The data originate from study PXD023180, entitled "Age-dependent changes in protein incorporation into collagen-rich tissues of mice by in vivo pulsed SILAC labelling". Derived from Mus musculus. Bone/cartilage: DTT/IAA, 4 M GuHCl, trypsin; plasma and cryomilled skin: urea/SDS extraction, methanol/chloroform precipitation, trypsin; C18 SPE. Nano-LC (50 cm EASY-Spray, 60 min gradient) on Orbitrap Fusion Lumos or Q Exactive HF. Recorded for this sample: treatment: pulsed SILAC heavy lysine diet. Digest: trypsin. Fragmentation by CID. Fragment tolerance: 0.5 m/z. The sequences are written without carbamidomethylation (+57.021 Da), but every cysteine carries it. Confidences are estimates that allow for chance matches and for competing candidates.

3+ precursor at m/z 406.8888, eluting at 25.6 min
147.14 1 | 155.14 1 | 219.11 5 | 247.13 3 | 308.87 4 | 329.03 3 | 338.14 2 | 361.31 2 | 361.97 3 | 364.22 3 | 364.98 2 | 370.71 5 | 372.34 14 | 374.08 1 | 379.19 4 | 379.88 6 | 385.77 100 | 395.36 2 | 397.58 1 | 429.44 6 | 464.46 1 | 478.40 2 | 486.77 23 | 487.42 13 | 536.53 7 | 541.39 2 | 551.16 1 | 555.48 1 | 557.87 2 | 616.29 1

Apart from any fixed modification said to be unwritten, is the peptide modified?
Yes; oxidation on M1.

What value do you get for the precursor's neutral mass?
Computed: 1217.645 Da. Method: (m/z − 1.00728) × 3.

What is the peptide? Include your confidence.
M[Oxidation]VDLQNNKIK
How sure: almost certain, 99%

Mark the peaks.
219.11,a_2
247.13,b_2
308.87,y_5^2+
361.97,b_3
372.34,y_6^2+
429.44,y_7^2+
486.77,y_8^2+

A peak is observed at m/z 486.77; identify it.
The peak at m/z 486.77 belongs to y_8^2+, i.e. the last 8 residues (DLQNNKIK), charge 2+.

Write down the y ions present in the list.
y5, y6, y7 and y8.